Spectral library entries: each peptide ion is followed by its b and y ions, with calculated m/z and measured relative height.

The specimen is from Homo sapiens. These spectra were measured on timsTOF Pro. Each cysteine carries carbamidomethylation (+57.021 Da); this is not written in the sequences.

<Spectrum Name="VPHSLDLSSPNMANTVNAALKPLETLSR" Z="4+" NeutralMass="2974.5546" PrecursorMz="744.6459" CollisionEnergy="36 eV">
<mz>468.74 605.33 649.33 656.88 706.42 756.94 762.41 813.96 815.46 849.45 849.48 915.00 936.48 943.56 972.02 1020.55 1147.57</mz>
<i>100.0 48.8 57.5 49.6 63.0 87.4 100.0 82.7 43.3 63.0 52.7 63.0 52.0 55.1 73.2 58.3 57.5</i>
<assignment>"b9++" "y5" "b6" "y12++" "y13++" "y14++" "b7" "y15++" "y7" "b8" "y16++" "y17++" "b9" "y8" "y18++" "y19++" "b11"</assignment>
</Spectrum>

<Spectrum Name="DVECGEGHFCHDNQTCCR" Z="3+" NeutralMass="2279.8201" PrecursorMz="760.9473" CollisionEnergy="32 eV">
<mz>344.15 504.18 625.73 690.24 699.26 747.26 796.30 889.33 953.36 969.35 1031.39 1033.87</mz>
<i>77.4 54.8 100.0 40.6 78.7 49.0 45.2 45.8 40.6 56.2 45.2 56.8</i>
<assignment>"b3" "b4" "y9++" "b6" "y10++" "b7" "y12++" "y14++" "y7" "y15++" "b9" "y16++"</assignment>
</Spectrum>

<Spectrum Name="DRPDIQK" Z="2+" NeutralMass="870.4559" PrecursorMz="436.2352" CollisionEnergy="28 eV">
<mz>272.14 369.19 484.22 503.28 597.30 600.34 725.36</mz>
<i>31.3 26.1 100.0 23.1 50.7 30.6 13.4</i>
<assignment>"b2" "b3" "b4" "y4" "b5" "y5" "b6"</assignment>
</Spectrum>

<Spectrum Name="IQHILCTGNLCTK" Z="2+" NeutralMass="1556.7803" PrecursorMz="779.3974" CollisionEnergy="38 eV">
<mz>242.15 379.21 408.19 492.29 521.28 605.38 635.32 692.34 866.46 953.42 1066.50 1179.59 1316.64</mz>
<i>40.1 81.7 71.5 32.1 29.9 32.8 100.0 17.5 52.5 8.0 39.4 24.1 8.0</i>
<assignment>"b2" "b3" "y3" "b4" "y4" "b5" "y5" "y6" "b7" "y8" "y9" "y10" "y11"</assignment>
</Spectrum>

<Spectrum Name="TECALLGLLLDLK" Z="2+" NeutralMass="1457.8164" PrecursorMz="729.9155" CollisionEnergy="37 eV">
<mz>488.31 601.39 745.35 771.50 884.58 971.52 997.67 1068.70</mz>
<i>27.4 41.1 18.5 37.0 100.0 36.3 24.7 68.5</i>
<assignment>"y4" "y5" "b7" "y7" "y8" "b9" "y9" "y10"</assignment>
</Spectrum>

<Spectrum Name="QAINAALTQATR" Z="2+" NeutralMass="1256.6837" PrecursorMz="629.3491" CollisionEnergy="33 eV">
<mz>576.31 689.39 760.43 911.49 945.51 1058.60 1129.63</mz>
<i>78.0 100.0 54.2 50.8 53.4 83.9 7.6</i>
<assignment>"y5" "y6" "y7" "b9" "y9" "y10" "y11"</assignment>
</Spectrum>

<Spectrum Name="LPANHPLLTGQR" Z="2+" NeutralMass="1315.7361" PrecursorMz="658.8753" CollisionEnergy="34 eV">
<mz>360.20 461.25 533.28 574.33 630.34 687.41 784.47 856.50 921.53 957.55 1035.57 1106.61 1142.63</mz>
<i>19.7 39.9 100.0 62.9 28.1 24.7 54.5 34.3 12.9 32.0 49.4 34.8 44.9</i>
<assignment>"y3" "y4" "b5" "y5" "b6" "y6" "y7" "b8" "y8" "b9" "y9" "y10" "b11"</assignment>
</Spectrum>